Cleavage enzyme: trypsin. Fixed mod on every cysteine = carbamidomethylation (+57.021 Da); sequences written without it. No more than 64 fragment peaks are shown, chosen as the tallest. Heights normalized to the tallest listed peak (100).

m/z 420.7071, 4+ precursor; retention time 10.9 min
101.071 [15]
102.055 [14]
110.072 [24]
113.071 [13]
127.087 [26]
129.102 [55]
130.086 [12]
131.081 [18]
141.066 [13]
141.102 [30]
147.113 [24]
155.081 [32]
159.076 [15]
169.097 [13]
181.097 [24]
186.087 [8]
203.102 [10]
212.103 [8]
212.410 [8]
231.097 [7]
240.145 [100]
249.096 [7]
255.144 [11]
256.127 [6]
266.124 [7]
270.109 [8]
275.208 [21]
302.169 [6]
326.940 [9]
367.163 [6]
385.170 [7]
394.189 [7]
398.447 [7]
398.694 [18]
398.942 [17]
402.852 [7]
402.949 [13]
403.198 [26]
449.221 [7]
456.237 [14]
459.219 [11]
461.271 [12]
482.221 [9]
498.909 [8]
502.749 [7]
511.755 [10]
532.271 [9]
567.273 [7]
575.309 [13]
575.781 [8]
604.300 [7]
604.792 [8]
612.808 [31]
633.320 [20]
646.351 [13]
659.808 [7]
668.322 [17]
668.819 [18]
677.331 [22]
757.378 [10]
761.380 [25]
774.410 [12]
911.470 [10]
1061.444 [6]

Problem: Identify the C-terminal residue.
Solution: K = lysine.

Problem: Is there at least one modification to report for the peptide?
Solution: Nope.

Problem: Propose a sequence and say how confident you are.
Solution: APGTEGQQHQANGEKK
Certainty: 99%
Runners-up: none close

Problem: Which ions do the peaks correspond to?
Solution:
imm Q 101.07
imm E 102.06
imm H 110.07
y1-H2O 129.10
y1-NH3 130.09
a2 141.10
y1 147.11
b2 169.10
internal PGT 256.13
y2 275.21
internal PGTE 385.17
y15++++ 402.95
y8++ 456.24
y4 461.27
y9-NH3++ 511.76
y5 575.31
y10-NH3++ 575.78
y11-NH3++ 604.30
y11++ 612.81
y6 646.35
y12-H2O++ 668.32
y12-NH3++ 668.82
y12++ 677.33
y7-NH3 757.38
y7 774.41
y8 911.47